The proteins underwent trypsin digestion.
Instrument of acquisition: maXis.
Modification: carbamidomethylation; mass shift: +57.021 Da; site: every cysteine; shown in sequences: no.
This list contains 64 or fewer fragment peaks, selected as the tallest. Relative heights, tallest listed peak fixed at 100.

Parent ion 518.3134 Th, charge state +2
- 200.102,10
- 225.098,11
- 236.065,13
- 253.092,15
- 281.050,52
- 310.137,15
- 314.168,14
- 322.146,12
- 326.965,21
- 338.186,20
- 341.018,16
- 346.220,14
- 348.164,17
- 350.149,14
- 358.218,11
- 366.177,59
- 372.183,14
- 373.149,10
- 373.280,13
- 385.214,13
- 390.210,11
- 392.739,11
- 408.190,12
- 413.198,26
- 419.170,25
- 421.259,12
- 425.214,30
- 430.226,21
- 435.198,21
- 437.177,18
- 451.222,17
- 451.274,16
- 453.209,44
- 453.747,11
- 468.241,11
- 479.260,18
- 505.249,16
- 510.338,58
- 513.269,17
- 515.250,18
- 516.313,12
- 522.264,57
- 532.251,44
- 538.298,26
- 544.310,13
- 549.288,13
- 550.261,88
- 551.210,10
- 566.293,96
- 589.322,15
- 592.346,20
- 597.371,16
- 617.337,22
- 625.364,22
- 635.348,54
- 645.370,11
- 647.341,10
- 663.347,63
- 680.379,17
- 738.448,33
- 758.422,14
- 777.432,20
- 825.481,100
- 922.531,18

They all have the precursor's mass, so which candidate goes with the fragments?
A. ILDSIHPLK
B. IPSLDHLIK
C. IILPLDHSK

Choice B (IPSLDHLIK).

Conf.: 99%
Explained peaks: internal LDH 366.18, y(3) 373.28, internal SLDH 453.21, internal LDHL 479.26, y(4) 510.34, internal PSLDH 550.26, y(5) 625.36, a(6) 635.35, b(6) 663.35, y(6) 738.45, b(7)-18 758.42, y(7) 825.48, y(8) 922.53